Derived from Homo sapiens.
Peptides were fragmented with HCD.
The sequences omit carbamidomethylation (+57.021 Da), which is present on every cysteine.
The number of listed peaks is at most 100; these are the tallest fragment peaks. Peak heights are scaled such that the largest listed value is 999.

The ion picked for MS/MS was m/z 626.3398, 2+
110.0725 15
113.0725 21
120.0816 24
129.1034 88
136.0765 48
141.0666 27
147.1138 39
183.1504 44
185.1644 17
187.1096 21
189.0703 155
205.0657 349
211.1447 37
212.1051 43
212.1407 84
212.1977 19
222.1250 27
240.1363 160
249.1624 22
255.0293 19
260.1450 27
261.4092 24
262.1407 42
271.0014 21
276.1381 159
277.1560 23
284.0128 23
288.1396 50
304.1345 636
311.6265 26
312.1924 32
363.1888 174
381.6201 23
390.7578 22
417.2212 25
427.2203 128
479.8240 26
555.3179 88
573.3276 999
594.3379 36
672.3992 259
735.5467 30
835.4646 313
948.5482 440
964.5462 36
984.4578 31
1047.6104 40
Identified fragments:
- y1, 147.1138
- y2, 262.1407
- y3, 363.1888
- y5, 573.3276
- y6, 672.3992
- y7, 835.4646
- y8, 948.5482
- y9, 1047.6104
- b2, 205.0657
- b3, 304.1345
- b4, 417.2212
- y1-H2O, 129.1034
- y5-H2O, 555.3179
- b2-CH4SO, 141.0666
- b3-CH4SO, 240.1363
- a3, 276.1381
- p-CH4SO++, 594.3379
- internal PL-CO, 183.1504
- internal PL, 211.1447
- internal IY-CO, 249.1624
- internal IY, 277.1560
- internal PLT, 312.1924
- internal PLTD, 427.2203
- Imm-Y, 136.0765
Leading candidate: M[+15.9949]GVIYVPLTDK
Posterior probability: 99%
Mods: oxidation on M1 | Calculated monoisotopic mass: 1250.6581 Da | Mass error: +5.6 ppm | Protein: Protein-L-isoaspartate(D-aspartate) O-methyltransferase (PCMT1, P22061) | Precursor neutral mass: 1250.665 Da